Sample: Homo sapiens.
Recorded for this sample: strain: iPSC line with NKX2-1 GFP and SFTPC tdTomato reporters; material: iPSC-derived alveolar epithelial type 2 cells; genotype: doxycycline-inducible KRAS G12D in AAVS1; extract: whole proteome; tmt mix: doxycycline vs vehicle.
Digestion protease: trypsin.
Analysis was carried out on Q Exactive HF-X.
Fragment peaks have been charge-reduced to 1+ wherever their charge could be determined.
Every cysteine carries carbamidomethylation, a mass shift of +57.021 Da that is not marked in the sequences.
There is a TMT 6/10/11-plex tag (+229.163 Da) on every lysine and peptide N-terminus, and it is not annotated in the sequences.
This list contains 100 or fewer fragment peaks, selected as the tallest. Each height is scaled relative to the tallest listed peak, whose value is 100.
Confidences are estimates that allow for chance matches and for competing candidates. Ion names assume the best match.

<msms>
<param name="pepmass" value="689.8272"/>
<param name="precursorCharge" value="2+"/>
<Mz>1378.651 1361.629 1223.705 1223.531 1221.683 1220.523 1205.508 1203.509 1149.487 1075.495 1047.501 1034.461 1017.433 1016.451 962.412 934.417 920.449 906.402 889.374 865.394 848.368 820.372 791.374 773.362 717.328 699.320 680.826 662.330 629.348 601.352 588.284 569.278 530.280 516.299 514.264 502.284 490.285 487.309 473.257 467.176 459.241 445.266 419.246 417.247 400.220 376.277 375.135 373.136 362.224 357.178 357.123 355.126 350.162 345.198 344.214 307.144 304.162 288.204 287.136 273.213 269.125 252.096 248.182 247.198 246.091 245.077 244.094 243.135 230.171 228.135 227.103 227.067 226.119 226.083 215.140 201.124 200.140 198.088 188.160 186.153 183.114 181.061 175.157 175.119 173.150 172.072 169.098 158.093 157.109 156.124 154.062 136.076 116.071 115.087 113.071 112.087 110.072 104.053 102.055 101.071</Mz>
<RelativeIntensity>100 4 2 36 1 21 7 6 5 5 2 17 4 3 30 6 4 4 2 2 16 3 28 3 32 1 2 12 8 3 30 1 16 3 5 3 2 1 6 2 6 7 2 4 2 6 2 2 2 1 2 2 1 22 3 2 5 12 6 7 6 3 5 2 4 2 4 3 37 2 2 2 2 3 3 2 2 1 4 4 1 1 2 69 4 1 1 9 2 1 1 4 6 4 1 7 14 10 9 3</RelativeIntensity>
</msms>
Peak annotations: 175.12 is y1 +R, 304.16 is y2 +E, 417.25 is y3 +L, 662.33 is y5 +MN, 791.37 is y6 +E, 906.40 is y7 +D, 1034.46 is y8 +Q, 345.20 is b1 +D, 473.26 is b2 +Q, 588.28 is b3 +D, 717.33 is b4 +E, 848.37 is b5 +M, 962.41 is b6 +N, 1075.50 is b7 +L, 157.11 is y1-H2O, 158.09 is y1-NH3, 287.14 is y2-NH3, 400.22 is y3-NH3, 514.26 is y4-NH3, 773.36 is y6-H2O, 889.37 is y7-NH3, 1016.45 is y8-H2O, 1017.43 is y8-NH3, 699.32 is b4-H2O, 445.27 is a2, 820.37 is a5, 934.42 is a6, 1047.50 is a7, 680.83 is precursor-H2O^2, 1378.65 is precursor, 200.14 is internal NL-CO, 215.14 is internal LE-CO, 227.07 is internal DE-H2O, 228.14 is internal NL, 243.14 is internal LE, 244.09 is internal QD, 245.08 is internal DE, 246.09 is internal MN, 355.13 is internal QDE-H2O, 357.12 is internal EMN-H2O, 357.18 is internal NLE, 373.14 is internal QDE, 375.14 is internal EMN, 101.07 is Q immonium, 102.06 is E immonium, 104.05 is M immonium, 112.09 is R-NH3 immonium, 230.17 is intact tag
Suggested sequence: DQDEMNLER
Estimated probability: 99%
PTMs: only the fixed ones
Formula: C52[13C]4H92N15[15N]O22S
Monoisotopic mass: 1377.6397 Da
Error: +0.1 ppm
Share of listed intensity explained: 69%
Source protein: SH3 and PX domain-containing protein 2B (SH3PXD2B, A1X283)
Observed mass: 1377.640 Da